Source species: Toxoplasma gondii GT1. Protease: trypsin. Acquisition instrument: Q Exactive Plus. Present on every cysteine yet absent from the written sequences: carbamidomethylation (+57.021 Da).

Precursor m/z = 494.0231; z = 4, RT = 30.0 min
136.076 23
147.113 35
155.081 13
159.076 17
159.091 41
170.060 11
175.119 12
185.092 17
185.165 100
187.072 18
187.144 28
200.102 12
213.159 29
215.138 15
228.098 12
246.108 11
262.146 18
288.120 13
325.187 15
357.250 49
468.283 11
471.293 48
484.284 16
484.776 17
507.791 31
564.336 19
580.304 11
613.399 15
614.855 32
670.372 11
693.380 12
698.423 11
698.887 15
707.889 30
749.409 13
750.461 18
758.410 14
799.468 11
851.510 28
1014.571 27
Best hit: LVSGTTGETLYTHKQPLK
Probability: 0.99
Monoisotopic mass: 1972.0629 Da
Precursor mass error: +0.2 ppm
Explained intensity: 70%
Backbone bonds with an ion: 11 of 17
Protein: acid phosphatase (TGGT1_219320, S7V1S3)
Organism: Toxoplasma gondii
Measured neutral mass: 1972.063 Da
Residues whose order the peaks leave open: L1-V2, S3-T5, G7-E8, K14-Q15, P16-L17
Peaks accounted for:
147.113 → y1
357.250 → y3
613.399 → y5
750.461 → y6
851.510 → y7
1014.571 → y8
507.791 → y8^2
564.336 → y9^2
614.855 → y10^2
707.889 → y12^2
758.410 → y13^2
213.159 → b2
468.283 → y4-NH3
670.372 → y11-H2O^2
698.887 → y12-H2O^2
749.409 → y13-H2O^2
185.165 → a2
159.076 → GT internal
187.072 → GE internal
187.144 → TL-CO internal
215.138 → TL internal
228.098 → SGT-H2O internal
246.108 → SGT internal
288.120 → TGE internal
136.076 → Y immonium